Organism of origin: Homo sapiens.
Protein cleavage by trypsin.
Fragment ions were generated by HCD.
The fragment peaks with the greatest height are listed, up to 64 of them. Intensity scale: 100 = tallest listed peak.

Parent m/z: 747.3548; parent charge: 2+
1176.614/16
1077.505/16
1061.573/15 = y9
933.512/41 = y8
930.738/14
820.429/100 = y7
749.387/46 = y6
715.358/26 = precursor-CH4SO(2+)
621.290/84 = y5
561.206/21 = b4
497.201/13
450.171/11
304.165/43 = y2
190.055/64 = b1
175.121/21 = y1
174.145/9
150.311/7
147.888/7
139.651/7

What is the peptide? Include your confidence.
(+42.01)-M(+15.99)ENQLAKSTEER (prob. 99%)

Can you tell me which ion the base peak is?
The m/z 820.429 peak is y7, meaning the last 7 residues (AKSTEER), charge 1+.

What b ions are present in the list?
b1 and b4.

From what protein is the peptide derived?
Peroxisomal carnitine O-octanoyltransferase (CROT, Q9UKG9), residues 1 to 12.

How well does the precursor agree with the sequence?
The expected m/z is 747.3487, making the error +8.2 ppm.